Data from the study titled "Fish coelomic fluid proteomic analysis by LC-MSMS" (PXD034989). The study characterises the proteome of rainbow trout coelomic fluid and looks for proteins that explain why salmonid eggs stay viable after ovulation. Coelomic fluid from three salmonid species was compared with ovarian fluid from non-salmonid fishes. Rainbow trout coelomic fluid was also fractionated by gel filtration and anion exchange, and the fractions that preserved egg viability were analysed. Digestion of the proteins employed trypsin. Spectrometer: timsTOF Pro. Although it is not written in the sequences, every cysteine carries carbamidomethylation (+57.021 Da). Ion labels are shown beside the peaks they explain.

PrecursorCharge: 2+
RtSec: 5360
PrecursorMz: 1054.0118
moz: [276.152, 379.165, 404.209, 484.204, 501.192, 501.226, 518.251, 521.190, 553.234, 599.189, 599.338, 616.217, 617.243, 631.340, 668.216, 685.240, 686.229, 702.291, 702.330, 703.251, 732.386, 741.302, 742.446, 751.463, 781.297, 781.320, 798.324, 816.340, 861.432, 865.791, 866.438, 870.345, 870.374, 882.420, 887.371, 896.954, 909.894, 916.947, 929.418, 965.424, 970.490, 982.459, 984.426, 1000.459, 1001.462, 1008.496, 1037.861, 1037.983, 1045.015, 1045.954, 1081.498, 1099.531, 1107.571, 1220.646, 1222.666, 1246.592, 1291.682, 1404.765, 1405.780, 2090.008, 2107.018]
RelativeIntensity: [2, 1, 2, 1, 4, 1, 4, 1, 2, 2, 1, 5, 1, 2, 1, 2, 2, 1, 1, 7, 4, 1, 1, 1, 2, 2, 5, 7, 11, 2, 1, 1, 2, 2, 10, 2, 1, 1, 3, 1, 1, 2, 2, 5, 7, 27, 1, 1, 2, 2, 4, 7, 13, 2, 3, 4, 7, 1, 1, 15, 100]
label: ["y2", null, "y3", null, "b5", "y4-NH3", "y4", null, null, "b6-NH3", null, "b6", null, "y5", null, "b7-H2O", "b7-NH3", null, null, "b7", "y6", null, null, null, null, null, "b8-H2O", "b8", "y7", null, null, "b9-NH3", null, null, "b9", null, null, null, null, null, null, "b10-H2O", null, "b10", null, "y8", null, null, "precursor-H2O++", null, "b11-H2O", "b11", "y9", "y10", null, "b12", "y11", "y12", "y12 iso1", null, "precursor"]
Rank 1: AEDNADSLALVFETLNQEK [0.99]
Molecular formula: C90H143N23O35; Precursor error: -1.3 ppm; Cleavages seen: 13 of 18; Measured neutral mass: 2106.009 Da; Residues whose order the peaks leave open: A1-A5, E18-K19